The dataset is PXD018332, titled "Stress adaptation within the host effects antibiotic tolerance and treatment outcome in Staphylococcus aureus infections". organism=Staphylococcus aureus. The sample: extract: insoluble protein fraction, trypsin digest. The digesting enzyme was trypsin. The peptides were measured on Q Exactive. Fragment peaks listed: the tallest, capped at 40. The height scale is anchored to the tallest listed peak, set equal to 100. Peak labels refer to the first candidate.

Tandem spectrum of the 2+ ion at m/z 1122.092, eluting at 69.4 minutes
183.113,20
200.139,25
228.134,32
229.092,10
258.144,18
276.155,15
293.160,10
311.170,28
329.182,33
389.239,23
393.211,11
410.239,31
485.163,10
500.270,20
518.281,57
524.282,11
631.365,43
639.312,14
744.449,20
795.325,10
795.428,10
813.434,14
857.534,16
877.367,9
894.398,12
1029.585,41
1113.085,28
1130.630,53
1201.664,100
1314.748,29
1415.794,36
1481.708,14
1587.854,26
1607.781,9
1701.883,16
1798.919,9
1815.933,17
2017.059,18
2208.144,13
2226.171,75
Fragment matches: 276.155 -> y2, 389.239 -> y3, 518.281 -> y4, 631.365 -> y5, 744.449 -> y6, 857.534 -> y7, 1029.585 -> y9, 1130.630 -> y10, 1201.664 -> y11, 1314.748 -> y12, 1415.794 -> y13, 1587.854 -> y15, 1701.883 -> y16, 1815.933 -> y17, 228.134 -> b2, 329.182 -> b3, 258.144 -> y2-H2O, 500.270 -> y4-H2O, 1798.919 -> y17-NH3, 311.170 -> b3-H2O, 410.239 -> b4-H2O, 524.282 -> b5-H2O, 639.312 -> b6-NH3, 1481.708 -> b15-H2O, 200.139 -> a2, 1113.085 -> precursor-H2O 2+, 229.092 -> int(NN)
Best candidate: QVTVNNGDTIATGDLLIEIEK
Estimated confidence: 99%
Theoretical neutral mass: 2242.1693 Da
Bonds covered: 16 of 20
Source protein: Pyruvate carboxylase (pycA, A0A0H3JRU9)
Position in protein: 1127-1147
Protein's organism: Staphylococcus aureus
Observed mass: 2242.169 Da
Order not fixed by the main ion series: Q1-V2, G7-D8, G13-D14, E20-K21